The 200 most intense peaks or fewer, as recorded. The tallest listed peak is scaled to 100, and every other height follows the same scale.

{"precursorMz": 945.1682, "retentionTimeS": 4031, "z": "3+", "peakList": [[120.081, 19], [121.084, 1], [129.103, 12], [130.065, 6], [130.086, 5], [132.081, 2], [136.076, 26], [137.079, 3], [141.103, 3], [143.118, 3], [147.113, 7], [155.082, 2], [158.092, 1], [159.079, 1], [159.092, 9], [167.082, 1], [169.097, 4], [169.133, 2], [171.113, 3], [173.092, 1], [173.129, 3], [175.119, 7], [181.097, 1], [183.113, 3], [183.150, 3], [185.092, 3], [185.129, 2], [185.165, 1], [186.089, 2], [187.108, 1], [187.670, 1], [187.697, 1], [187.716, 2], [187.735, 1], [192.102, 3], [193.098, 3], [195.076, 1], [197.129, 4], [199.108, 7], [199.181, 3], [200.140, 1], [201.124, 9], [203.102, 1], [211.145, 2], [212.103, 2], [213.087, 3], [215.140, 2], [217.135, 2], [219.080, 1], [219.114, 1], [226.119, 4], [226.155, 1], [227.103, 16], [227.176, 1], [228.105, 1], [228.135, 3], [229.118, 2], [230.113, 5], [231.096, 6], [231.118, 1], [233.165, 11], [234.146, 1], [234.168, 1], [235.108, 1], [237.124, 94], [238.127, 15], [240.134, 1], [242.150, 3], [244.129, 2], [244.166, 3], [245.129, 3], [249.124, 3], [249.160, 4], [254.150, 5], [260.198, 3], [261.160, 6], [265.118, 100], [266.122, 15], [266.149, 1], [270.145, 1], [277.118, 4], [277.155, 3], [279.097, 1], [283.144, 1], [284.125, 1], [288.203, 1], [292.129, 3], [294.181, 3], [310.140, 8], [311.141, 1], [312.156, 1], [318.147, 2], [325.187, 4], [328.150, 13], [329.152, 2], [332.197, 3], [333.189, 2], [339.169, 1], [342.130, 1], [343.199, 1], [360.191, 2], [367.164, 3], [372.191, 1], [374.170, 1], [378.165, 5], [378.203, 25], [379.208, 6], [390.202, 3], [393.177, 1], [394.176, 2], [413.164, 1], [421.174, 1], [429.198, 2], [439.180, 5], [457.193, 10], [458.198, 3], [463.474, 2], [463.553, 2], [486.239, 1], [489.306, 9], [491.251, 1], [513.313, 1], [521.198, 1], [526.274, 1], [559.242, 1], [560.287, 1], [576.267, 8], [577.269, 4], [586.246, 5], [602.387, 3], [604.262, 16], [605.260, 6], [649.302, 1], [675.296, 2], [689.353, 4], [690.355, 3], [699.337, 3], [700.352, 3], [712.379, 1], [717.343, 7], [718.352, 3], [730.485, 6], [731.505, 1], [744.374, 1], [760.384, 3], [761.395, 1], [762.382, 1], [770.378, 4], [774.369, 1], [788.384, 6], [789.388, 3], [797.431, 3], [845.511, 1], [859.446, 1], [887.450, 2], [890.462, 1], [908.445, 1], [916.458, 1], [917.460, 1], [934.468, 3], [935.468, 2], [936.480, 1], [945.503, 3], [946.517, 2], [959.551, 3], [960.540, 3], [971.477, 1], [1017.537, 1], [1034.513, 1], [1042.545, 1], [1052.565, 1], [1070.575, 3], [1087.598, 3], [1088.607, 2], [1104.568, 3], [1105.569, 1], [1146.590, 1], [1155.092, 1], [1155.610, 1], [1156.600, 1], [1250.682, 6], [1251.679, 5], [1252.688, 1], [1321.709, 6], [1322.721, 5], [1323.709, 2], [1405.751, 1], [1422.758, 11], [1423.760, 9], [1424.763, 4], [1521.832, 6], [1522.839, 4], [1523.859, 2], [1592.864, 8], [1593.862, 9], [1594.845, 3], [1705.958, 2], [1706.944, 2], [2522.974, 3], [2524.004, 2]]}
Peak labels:
265.118  b2
237.124  a2
136.076  imm. Y
378.203  b3
120.081  imm. F
227.103  int PE
604.262  int PETEF
266.122  b2 M+1
238.127  a2 M+1
328.150  int PET
129.103  y1-H2O
1422.758  y12
233.165  int LF-CO
457.193  int PETE
1423.760  y12 M+1
201.124  int VT
489.306  y4
1593.862  y14 M+1
310.140  int PET-H2O
1592.864  y14
199.108  int PE-CO
717.343  int PETEFI
147.113  y1
1250.682  y10
379.208  b3 M+1
1321.709  y11
231.096  int ET
1521.832  y13
730.485  y6
605.260  int PETEF M+1
261.160  int LF
1322.721  y11 M+1
130.086  y1-NH3
230.113  int TQ
378.165  int TEF
1251.679  y10 M+1
1522.839  y13 M+1
277.118  int EF
1424.763  y12 M+2
197.129  int IT-H2O
325.187  int ITQ-H2O
249.160  int YL-CO
959.551  y8
242.150  int QL
173.129  int VT-CO
602.387  y5
458.198  int PETE M+1
213.087  int ET-H2O
249.124  int EF-CO
260.198  y2
1070.575  y9-NH3
171.113  int AV
245.129  int FP
292.129  int YQ
137.079  imm. Y M+1
143.118  int AV-CO
332.197  int FIA
390.202  int EFI
718.352  int PETEFI M+1
277.155  int YL
183.113  int VT-H2O
212.103  int TQ-H2O
155.082  int TA-H2O
217.135  int FP-CO
1705.958  y15
360.191  b3-H2O
329.152  int PET M+1
185.129  int IA
215.140  int IT
244.129  int DK
231.118  int TQ M+1
491.251  int TEFI
372.191  int EFI-H2O
343.199  int ITQ
173.092  int TA
311.141  int PET-H2O M+1
234.168  int LF-CO M+1
1252.688  y10 M+2
203.102  int ET-CO
1155.092  y20++
121.084  imm. F M+1
845.511  y7
228.105  int PE M+1
235.108  int AY
521.198  int YQND
1405.751  y12-NH3
374.170  int FPE
1146.590  y20-NH3++
Rank 1: TYLFPETEFIAVTAYQNDKITQLK
P(correct): 0.90
Other candidates: none in contention
PTMs: none
Matched intensity: 72%
Cleavages seen: 16 of 23
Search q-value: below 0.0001
Species: Homo sapiens
Neutral mass: 2832.483 Da
Order taken from the database: T1-Y2, P5-F9, Y15-Q16, T21-Q22

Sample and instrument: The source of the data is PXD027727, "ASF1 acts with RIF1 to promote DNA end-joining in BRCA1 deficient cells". The sample was obtained from Homo sapiens. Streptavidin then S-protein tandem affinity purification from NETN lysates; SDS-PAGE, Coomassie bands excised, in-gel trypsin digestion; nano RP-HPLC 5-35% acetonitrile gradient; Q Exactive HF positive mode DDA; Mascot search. Sample conditions: strain: HEK293T; material: cells; genotype: overexpression of SFB-tagged ASF1A; treatment: bait: SFB-ASF1A; extract: tandem affinity purification. The peptides result from digestion with trypsin. Spectra were recorded on Q Exactive HF using HCD fragmentation.